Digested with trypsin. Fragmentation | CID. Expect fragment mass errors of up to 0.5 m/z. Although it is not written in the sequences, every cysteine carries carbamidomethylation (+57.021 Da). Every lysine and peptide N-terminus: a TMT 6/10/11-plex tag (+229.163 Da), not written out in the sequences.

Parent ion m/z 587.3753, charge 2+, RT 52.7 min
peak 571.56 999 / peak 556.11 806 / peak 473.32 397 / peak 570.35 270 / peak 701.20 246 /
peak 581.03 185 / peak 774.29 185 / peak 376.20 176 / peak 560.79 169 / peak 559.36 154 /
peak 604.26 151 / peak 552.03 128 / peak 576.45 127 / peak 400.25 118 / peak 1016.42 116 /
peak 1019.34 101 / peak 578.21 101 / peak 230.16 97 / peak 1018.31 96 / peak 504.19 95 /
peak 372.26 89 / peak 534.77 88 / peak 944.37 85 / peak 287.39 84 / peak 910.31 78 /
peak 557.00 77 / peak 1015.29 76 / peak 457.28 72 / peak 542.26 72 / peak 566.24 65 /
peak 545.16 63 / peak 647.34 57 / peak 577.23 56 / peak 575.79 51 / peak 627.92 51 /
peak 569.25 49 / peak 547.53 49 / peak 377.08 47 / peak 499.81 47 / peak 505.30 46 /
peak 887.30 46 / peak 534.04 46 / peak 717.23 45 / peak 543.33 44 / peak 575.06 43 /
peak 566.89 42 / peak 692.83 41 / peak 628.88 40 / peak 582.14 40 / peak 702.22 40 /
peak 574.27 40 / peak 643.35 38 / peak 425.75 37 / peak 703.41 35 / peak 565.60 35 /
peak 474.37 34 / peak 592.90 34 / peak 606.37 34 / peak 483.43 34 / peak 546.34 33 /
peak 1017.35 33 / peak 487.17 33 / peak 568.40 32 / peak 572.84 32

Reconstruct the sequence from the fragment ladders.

At charge 2+, a precursor m/z of 587.3753 gives a neutral mass of 1172.736 Da.

Starting from water plus a proton (19.018), the y series reads from the C-terminus:
y1 376.20: +357.18 = K(+229.16)
y2 473.32: +97.12 = P
y3 604.26: +130.94 = M
y5 774.29: +170.03 = a gap that could be A + V, or G + L/I
Difference between MH+ and the last y ion: 399.45 = a gap that could be A + V, or G + L/I, after taking off the terminal +229.16

Take a proton (1.007) as the start and read the b series from the N-terminus:
b2 400.25: +399.24 = a gap that could be A + V, or G + L/I, after taking off the terminal +229.16
b3 457.28: +57.03 = G
b4 570.35: +113.07 = L/I
From the final b ion to the full peptide (MH+, water subtracted): 585.38 = an unresolved gap

What the steps support is <399.24>GLMPK; they leave the rest open. Leu and Ile weigh the same, so both are written L.

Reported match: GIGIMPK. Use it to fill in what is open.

399.24 = (tmt)-GI (calculated 399.268)
Total: 1172.736 Da calculated, 1172.736 Da from the precursor.

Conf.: very high
Fragment ions: y1 376.20, y2 473.32, y3 604.26, y5 774.29, b2 400.25, b3 457.28, b4 570.35, a2 372.26, p-H2O(2+) 578.21, y1 isotope 377.08, y2 isotope 474.37